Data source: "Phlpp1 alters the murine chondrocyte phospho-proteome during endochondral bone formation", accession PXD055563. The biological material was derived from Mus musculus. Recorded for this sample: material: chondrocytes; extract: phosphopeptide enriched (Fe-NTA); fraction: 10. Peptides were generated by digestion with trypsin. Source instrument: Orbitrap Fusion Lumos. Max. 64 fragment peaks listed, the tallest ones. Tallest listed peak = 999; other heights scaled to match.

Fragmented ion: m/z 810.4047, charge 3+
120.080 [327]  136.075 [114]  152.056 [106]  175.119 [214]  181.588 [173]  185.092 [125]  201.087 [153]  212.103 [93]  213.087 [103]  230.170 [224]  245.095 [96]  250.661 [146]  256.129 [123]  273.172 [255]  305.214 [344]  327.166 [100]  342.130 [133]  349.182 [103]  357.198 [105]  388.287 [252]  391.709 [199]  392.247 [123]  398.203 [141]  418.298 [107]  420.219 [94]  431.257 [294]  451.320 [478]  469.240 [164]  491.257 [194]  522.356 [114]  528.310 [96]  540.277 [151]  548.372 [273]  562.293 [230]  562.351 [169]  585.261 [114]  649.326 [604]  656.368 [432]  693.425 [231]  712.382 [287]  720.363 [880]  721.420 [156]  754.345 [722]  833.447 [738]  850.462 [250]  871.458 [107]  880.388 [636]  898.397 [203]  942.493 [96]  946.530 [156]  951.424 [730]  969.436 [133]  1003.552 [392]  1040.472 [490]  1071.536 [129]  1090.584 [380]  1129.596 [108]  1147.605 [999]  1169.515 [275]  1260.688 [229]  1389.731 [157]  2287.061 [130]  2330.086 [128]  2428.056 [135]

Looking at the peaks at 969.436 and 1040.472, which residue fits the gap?
The gap amounts to 71.036; the matching residue is alanine (A) at residue mass 71.037.

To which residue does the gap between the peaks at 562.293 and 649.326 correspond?
Subtraction gives 87.033, which matches the residue mass of serine (S) (87.032).

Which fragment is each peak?
- y1 +R, 175.119
- y3 +SS, 349.182
- y4 +A, 420.219
- y5 +A, 491.257
- y6 +A, 562.293
- y7 +S, 649.326
- y8 +A, 720.363
- y9 +L, 833.447
- y10 +L, 946.530
- y11 +G, 1003.552
- y12 +S, 1090.584
- y13 +G, 1147.605
- y14 +L, 1260.688
- y15 +E, 1389.731
- b4, 754.345
- b6 +GS, 898.397
- b7 +A, 969.436
- b8 +A, 1040.472
- b9 +E, 1169.515
- y13-H2O, 1129.596
- b2-H3PO4, 431.257
- b3-H3PO4, 528.310
- b4-H3PO4, 656.368
- b6-H2O, 880.388
- b7-H3PO4, 871.458
- b7-H2O, 951.424
- b8-H3PO4, 942.493
- b9-H3PO4, 1071.536
- int. AE, 201.087
- tag ion, 305.214

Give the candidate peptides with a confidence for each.
[+304.2071]-GS[+79.9663]PQGSAAELGSGLLASAAASSR
Chance of being right: 99%